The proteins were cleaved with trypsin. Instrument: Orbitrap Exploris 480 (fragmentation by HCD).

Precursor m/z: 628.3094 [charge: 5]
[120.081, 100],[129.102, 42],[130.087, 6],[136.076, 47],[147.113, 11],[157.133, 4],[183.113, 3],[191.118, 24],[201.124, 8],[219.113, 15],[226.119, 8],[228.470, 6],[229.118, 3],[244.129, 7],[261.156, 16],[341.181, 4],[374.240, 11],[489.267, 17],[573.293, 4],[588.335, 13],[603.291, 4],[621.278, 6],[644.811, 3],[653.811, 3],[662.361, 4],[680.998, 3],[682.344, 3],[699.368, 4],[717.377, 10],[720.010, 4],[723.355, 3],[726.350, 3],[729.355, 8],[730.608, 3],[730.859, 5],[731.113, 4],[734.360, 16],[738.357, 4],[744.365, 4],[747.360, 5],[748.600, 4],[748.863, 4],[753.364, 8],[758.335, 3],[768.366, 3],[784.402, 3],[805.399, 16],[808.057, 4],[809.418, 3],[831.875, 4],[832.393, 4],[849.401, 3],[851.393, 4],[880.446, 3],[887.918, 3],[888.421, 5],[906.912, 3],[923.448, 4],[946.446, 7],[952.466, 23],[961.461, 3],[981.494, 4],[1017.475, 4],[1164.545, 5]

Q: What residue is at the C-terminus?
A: The residue is lysine (K).

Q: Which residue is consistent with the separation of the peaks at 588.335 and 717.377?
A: That is a gap of 129.042, so it matches glutamate (E) (residue mass 129.043).

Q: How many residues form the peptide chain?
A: Residue count: 26.

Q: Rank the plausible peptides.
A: FAIYRWDPDKAGDKPHMQTYEVDLNK
How sure: almost certain, 99%
Competing matches: none

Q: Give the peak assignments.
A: {"F immonium": 120.081, "y1-H2O": 129.102, "y1-NH3": 130.087, "Y immonium": 136.076, "y1": 147.113, "a2": 191.118, "int EV-CO": 201.124, "b2": 219.113, "int EV": 229.118, "y2-NH3": 244.129, "y2": 261.156, "int PDK": 341.181, "y3": 374.240, "y4": 489.267, "y5": 588.335, "int YRWD": 621.278, "b11(2+)": 682.344, "y6-H2O": 699.368, "y6": 717.377, "y19(3+)": 729.355, "b19(3+)": 753.364, "b13(2+)": 768.366, "y7": 880.446, "y15(2+)": 887.918, "y15(2+) iso1": 888.421, "y16(2+)": 923.448, "b7": 952.466, "y8": 981.494, "b9": 1164.545}

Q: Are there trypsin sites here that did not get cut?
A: The enzyme failed to cut after R5 and K10, giving a count of 2.

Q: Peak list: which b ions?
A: b2, b7, b9, b11, b13 and b19.